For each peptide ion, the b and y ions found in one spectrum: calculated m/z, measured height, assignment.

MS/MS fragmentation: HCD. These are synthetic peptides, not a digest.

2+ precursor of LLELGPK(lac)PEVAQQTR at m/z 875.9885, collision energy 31
175.119 120 y1
227.175 537 b2
276.167 89 y2
356.218 475 b3
404.225 39 y3
412.250 14 b7(2+)
464.746 55 y8(2+)
526.324 51 b5
532.284 80 y4
564.804 37 y9(2+)
603.321 156 y5
610.350 4 b11(2+)
613.330 221 y10(2+)
623.376 3 b6
641.841 40 y11(2+)
698.383 55 y12(2+)
702.389 80 y6
819.446 24 y14(2+)
823.492 35 b7
831.432 42 y7
928.485 999 y8
1128.601 32 y9
1225.654 305 y10
1282.675 435 y11
1395.759 53 y12
1524.802 29 y13

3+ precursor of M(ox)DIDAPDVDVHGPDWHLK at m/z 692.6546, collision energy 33
147.113 379 y1
260.197 217 y2
263.070 783 b2
376.154 562 b3
397.256 122 y3
491.181 167 b4
495.251 242 y8(2+)
544.785 63 y9(2+)
583.335 344 y4
651.833 123 y11(2+)
757.873 778 y13(2+)
793.392 630 y14(2+)
795.415 205 y6
850.905 335 y15(2+)
852.436 999 y7
965.425 371 b17(2+)
989.495 510 y8
1088.564 241 y9
1203.591 228 y10
1514.739 65 y13

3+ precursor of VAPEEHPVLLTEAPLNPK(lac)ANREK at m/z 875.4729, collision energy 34
147.113 16 y1
171.113 101 b2
268.166 15 b3
276.155 10 y2
409.230 25 y6(2+)
432.257 24 y3
457.756 331 y7(2+)
486.761 11 b9(2+)
514.778 154 y8(2+)
526.251 23 b5
543.303 11 b10(2+)
546.299 62 y4
571.320 11 y9(2+)
593.827 13 b11(2+)
617.337 136 y5
619.846 285 y10(2+)
655.365 76 y11(2+)
658.348 28 b12(2+)
663.310 138 b6
693.867 15 b13(2+)
719.886 16 y12(2+)
760.362 25 b7
770.410 23 y13(2+)
817.453 75 y6
826.952 35 y14(2+)
859.431 57 b8
883.494 37 y15(2+)
914.505 999 y7
933.028 10 y16(2+)
972.515 122 b9
981.555 176 y17(2+)
1028.548 418 y8
1050.084 52 y18(2+)
1085.599 127 b10
1114.605 20 y19(2+)
1141.632 162 y9
1179.127 16 y20(2+)
1186.647 42 b11
1227.653 106 y21(2+)
1238.685 657 y10
1309.722 136 y11
1315.689 124 b12
1386.726 252 b13
1438.765 74 y12
1539.812 90 y13
1596.863 11 b15
1652.897 38 y14
1710.906 16 b16
1765.981 25 y15
1865.049 9 y16
1962.102 31 y17

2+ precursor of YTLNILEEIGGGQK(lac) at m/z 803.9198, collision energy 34
265.118 281 b2
378.202 50 b3
492.245 203 b4
605.329 109 b5
760.384 313 y7
889.426 520 y8
1002.510 999 y9
1115.594 283 y10
1229.637 303 y11
1342.721 163 y12

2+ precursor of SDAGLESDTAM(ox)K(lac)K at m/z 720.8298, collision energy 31
147.113 448 y1
203.066 770 b2
274.103 298 b3
331.125 999 b4
347.229 366 y2
391.192 9 y6(2+)
444.209 356 b5
494.264 146 y3
565.301 138 y4
573.251 35 b6
584.282 44 y10(2+)
666.349 386 y5
775.310 10 b8
781.376 314 y6
868.408 902 y7
876.358 26 b9
947.395 37 b10
997.451 868 y8
1110.535 165 y9
1167.556 252 y10

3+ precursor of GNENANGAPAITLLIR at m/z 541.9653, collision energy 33
172.072 245 b2
175.119 506 y1
288.203 166 y2
301.114 34 b3
401.287 420 y3
448.800 384 y8(2+)
486.194 70 b5
514.371 438 y4
615.419 995 y5
657.259 114 b7
728.296 109 b8
728.503 574 y6
799.540 428 y7
896.386 38 b10
896.593 999 y8
1024.651 54 y10

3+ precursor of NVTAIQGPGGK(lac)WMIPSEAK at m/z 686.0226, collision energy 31
147.113 127 y1
214.119 270 b2
218.150 229 y2
266.142 66 y5(2+)
315.166 56 b3
347.193 23 y3
386.203 238 b4
434.225 82 y4
481.244 6 y8(2+)
499.287 92 b5
531.277 999 y5
548.293 38 b11(2+)
581.302 20 y9(2+)
627.346 103 b6
644.361 229 y6
684.367 51 b7
686.850 315 y12(2+)
715.361 48 y13(2+)
775.402 242 y7
781.420 16 b8
871.451 81 y16(2+)
895.463 76 b10
961.481 155 y8
971.509 25 y18(2+)
1095.579 42 b11
1161.597 22 y9
1218.619 26 y10
1275.640 39 y11
1372.693 10 y12
1429.714 75 y13

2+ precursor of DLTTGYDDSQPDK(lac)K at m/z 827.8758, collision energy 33
147.113 183 y1
229.118 279 b2
330.166 118 b3
347.229 390 y2
431.214 58 b4
559.309 999 y4
774.399 153 y6
1004.453 329 y8
1167.516 137 y9
1224.538 431 y10
1325.586 226 y11

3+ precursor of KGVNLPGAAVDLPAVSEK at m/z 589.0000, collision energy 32
147.113 232 y1
182.097 6 y3(2+)
186.124 33 b2
267.150 13 y5(2+)
276.155 49 y2
285.192 15 b3
305.190 3 b6(2+)
315.676 221 y6(2+)
333.700 17 b7(2+)
363.187 210 y3
369.219 71 b8(2+)
372.219 50 y7(2+)
399.235 27 b4
404.737 51 b9(2+)
454.272 38 b10(2+)
462.256 121 y4
512.319 213 b5
533.293 77 y5
568.327 13 b12(2+)
627.340 10 y13(2+)
630.346 999 y6
652.372 1 b14(2+)
666.393 184 b7
737.430 392 b8
743.430 150 y7
745.422 28 b16(2+)
808.468 590 b9
858.457 418 y8
907.536 42 b10
957.525 105 y9
1022.563 233 b11
1028.562 37 y10
1135.647 22 b12
1156.621 9 y12
1253.674 7 y13

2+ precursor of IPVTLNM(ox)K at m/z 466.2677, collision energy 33
147.113 79 y1
211.144 215 b2
294.148 118 y2
310.213 23 b3
408.191 265 y3
409.726 703 y7(2+)
411.260 49 b4
521.275 162 y4
622.323 999 y5
638.387 18 b6
721.391 466 y6
818.444 265 y7

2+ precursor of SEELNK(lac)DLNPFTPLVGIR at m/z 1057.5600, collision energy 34
175.119 216 y1
217.082 193 b2
288.203 56 y2
345.224 207 y3
346.124 281 b3
444.293 42 y4
459.209 56 b4
573.251 45 b5
654.430 489 y6
755.477 120 y7
773.368 70 b6
888.395 41 b7
902.546 52 y8
999.599 999 y9
1113.641 390 y10
1226.726 216 y11
1341.753 275 y12
1541.869 84 y13
1655.911 43 y14

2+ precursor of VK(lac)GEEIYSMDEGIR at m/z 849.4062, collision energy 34
175.119 550 y1
288.203 70 y2
300.192 388 b2
345.224 205 y3
357.213 156 b3
474.267 324 y4
486.256 107 b4
589.294 110 y5
615.298 37 b5
720.334 99 y6
807.367 341 y7
970.430 647 y8
1083.514 319 y9
1212.557 288 y10
1341.599 127 y11
1398.621 999 y12